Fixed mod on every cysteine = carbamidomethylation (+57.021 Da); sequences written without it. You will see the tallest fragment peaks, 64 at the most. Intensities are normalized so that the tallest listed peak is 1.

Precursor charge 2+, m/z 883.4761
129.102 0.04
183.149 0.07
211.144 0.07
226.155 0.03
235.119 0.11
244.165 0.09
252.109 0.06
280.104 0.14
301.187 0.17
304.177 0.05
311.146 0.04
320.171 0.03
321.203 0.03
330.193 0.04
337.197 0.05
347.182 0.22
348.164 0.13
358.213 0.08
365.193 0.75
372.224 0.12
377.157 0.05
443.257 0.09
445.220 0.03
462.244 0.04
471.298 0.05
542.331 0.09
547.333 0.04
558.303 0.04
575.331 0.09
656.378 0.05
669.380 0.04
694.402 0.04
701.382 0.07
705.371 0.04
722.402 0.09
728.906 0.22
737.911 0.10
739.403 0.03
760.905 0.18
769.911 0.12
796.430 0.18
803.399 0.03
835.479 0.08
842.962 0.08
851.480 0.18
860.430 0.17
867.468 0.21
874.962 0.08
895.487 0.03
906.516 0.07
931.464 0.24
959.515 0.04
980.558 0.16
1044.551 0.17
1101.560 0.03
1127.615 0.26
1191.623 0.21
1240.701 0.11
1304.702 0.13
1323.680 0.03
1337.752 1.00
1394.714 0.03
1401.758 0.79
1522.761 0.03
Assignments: y2 (244.165), y3 (301.187), y4 (372.224), y5 (443.257), y6 (542.331), y7 (656.378), y8 (803.399), y9 (860.430), y10 (931.464), y11 (1044.551), y12 (1191.623), y13 (1304.702), y14 (1401.758), y14++ (701.382), y15++ (769.911), b3 (365.193), b4 (462.244), b5 (575.331), b6 (722.402), b7 (835.479), b8 (906.516), b12 (1323.680), b13 (1394.714), b15 (1522.761), y1-H2O (129.102), y2-H2O (226.155), y9-CH4SO (796.430), y10-CH4SO (867.468), y11-CH4SO (980.558), y12-CH4SO (1127.615), y13-CH4SO (1240.701), y14-CH4SO (1337.752), y14-CH4SO++ (669.380), y15-CH4SO++ (737.911), b3-H2O (347.182), b3-NH3 (348.164), b4-NH3 (445.220), b5-NH3 (558.303), b6-NH3 (705.371), a3 (337.197), a5 (547.333), a6 (694.402), prec-CH4SO++ (851.480), prec-NH3++ (874.962), internal PI-CO (183.149), internal PI (211.144), internal HP (235.119), internal NH (252.109), internal PIF (358.213), internal PIFL (471.298)
Likeliest peptide: INHPIFLAGM(+15.99)NVAAGPK
Match confidence: 0.99
Competing matches: nothing close
Chemical formula: C80H128N22O21S
Bond coverage: 14 of 16
Protein match: Nitronate monooxygenase domain-containing protein (SMACR_01661, A0A8S9A171)
Protein positions: 17-33
Species: Sordaria macrospora
Observed mass: 1764.938 Da

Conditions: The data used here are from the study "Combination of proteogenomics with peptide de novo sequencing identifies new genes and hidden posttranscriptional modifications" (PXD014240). The biological material was derived from Sordaria macrospora. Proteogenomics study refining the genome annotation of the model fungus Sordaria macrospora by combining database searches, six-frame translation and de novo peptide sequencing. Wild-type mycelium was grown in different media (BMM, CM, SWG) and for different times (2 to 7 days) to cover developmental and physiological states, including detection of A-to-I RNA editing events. Sample conditions: strain: R19027 (wild type); genotype: wild type; genome: PRJNA391581; material: mycelium; time: 7 days; medium: BMM liquid medium; method: trypsin digestion, pH 8. The peptides come from proteins digested with trypsin.